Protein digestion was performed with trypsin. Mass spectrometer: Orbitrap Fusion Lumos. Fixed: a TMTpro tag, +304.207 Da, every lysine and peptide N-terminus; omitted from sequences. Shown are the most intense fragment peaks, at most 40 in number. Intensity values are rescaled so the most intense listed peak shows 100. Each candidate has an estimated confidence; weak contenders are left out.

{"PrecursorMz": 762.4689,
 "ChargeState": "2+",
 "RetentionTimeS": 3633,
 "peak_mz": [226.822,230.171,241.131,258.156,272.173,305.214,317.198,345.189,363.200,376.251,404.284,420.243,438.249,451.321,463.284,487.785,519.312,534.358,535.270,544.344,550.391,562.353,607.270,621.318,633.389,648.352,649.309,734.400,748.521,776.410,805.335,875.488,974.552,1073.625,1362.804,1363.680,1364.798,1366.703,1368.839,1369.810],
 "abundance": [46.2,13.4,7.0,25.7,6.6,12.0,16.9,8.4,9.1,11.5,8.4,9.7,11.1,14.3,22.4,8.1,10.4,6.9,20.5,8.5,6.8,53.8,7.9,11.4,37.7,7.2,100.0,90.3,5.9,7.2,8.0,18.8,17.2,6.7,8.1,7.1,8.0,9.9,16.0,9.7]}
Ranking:
  VDGAEVVVK 90%
Mods: only the fixed ones
Molecular formula: C56[13C]14H120N12[15N]4O20
Theoretical neutral mass: 1522.9216 Da
Matched intensity: 15%
Cleavages seen: 6 of 8
Observed mass: 1522.923 Da
Residues whose order the peaks leave open: G3-E5
Peak labels:
mz,ion
305.214,intact tag
404.284,b(1)
451.321,y(1)
519.312,b(2)
550.391,y(2)
748.521,y(4)
776.410,b(5)
875.488,b(6)
974.552,b(7)
1073.625,b(8)